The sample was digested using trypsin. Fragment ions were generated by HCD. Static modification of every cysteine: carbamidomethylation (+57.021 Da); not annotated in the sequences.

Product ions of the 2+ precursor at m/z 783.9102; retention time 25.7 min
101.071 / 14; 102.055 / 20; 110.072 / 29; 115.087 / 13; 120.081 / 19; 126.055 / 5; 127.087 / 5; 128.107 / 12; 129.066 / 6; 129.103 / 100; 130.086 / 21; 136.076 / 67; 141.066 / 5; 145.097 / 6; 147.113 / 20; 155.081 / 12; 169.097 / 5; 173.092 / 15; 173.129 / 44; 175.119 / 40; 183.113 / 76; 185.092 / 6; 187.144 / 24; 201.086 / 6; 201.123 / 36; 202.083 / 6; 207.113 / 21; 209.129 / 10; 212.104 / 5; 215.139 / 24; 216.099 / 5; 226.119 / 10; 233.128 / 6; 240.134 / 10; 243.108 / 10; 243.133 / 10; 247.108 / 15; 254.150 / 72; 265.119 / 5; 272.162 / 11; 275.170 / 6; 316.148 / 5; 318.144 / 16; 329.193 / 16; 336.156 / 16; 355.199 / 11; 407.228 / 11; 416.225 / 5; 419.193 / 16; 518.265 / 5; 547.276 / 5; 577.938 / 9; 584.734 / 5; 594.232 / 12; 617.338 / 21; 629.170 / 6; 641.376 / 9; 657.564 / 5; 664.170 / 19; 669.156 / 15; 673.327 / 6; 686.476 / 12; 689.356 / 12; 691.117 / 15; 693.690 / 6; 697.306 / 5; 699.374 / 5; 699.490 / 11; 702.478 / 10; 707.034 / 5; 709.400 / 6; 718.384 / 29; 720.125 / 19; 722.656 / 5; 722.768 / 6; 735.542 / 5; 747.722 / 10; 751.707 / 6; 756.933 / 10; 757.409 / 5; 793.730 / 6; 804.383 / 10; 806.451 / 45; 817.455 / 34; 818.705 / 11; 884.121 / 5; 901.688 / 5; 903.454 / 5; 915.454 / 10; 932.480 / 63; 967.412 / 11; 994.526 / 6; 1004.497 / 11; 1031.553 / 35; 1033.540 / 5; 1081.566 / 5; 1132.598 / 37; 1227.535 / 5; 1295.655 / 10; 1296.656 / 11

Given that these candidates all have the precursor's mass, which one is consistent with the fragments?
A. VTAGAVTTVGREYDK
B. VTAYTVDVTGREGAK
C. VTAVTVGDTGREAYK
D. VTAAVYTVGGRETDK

Answer: B
The b and y ion matches total 4 for A, 11 for B, 4 for C and 4 for D.

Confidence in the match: confident, 99%
Labelled peaks: imm. E at 102.055, y1-18 at 129.103, y1-17 at 130.086, imm. Y at 136.076, y1 at 147.113, a2 at 173.129, b2-18 at 183.113, b2 at 201.123, b3-18 at 254.150, b3 at 272.162, y3 at 275.170, int TAY-18 at 318.144, int TAY at 336.156, b5-18 at 518.265, y6 at 617.338, y7 at 718.384, y8 at 817.455, y9-17 at 915.454, y9 at 932.480, y10 at 1031.553, y11 at 1132.598, y12 at 1295.655, y12+i at 1296.656